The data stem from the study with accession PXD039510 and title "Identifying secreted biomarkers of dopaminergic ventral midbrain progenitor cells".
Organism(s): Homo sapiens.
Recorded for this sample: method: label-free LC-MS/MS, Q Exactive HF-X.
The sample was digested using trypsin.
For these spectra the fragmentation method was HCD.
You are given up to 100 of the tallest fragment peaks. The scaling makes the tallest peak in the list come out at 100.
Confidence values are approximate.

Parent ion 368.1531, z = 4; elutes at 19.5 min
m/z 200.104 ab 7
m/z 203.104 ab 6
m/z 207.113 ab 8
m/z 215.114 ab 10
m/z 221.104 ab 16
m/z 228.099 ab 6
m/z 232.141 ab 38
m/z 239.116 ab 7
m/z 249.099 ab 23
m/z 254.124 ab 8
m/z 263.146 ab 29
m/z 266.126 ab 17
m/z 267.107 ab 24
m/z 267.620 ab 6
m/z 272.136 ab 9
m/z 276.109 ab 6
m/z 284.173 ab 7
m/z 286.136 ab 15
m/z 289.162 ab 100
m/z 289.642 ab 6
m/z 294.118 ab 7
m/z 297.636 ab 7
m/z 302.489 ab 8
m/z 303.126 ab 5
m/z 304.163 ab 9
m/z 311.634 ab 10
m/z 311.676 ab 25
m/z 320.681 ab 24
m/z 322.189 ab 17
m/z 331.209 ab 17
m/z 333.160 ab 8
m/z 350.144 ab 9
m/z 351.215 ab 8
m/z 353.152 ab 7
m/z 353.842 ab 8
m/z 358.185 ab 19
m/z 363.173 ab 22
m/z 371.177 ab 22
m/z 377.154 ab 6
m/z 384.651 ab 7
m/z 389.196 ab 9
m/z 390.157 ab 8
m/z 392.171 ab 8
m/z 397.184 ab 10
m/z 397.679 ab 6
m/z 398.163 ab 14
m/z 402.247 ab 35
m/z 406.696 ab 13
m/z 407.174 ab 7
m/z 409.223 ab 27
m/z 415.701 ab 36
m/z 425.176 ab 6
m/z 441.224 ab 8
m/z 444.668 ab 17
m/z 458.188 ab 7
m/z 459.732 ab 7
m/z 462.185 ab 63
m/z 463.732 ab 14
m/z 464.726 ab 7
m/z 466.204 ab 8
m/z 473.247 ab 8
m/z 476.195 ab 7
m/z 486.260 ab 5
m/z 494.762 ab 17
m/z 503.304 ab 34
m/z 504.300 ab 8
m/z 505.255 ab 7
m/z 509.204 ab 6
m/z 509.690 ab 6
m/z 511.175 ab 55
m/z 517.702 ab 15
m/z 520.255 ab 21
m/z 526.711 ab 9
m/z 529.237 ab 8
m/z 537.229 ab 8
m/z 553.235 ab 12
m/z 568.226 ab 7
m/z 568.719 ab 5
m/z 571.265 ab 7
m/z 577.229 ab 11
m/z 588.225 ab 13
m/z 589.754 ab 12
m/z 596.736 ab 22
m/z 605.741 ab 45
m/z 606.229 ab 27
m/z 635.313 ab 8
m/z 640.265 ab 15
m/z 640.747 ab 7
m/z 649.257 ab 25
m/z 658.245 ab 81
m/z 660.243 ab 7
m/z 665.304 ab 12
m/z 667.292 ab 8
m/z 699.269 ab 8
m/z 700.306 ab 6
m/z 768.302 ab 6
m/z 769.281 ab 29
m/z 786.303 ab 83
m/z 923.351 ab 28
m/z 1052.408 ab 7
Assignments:
y2	232.141
y3	289.162
y4	511.175
y5	658.245
y6	786.303
y7^2	462.185
y8	1052.408
y8^2	526.711
y9^2	577.229
y10^2	605.741
y11^2	649.257
y2-NH3	215.114
y3-NH3	272.136
y6-NH3	769.281
y8-H2O^2	517.702
y9-H2O^2	568.226
y9-NH3^2	568.719
y10-H2O^2	596.736
y11-NH3^2	640.747
b8-H2O^2	397.679
b8-NH3^2	398.163
int. EH-CO	239.116
int. EH-H2O	249.099
int. HQ	266.126
int. EH	267.107
int. GTEH	425.176
Sequences that fit:
1) ATSGTEHQFC(cys)GGR	90%
Mods: cysteinylation on C10; Formula: C57H88N20O22S2; Precursor mass error: +0.6 ppm; Backbone bonds with an ion: 10 of 12; From protein: Procollagen C-endopeptidase enhancer 1 (PCOLCE, Q15113); Protein's organism: Homo sapiens; Precursor neutral mass: 1468.583 Da; Stretches of unproven order: A1-T2, G12-R13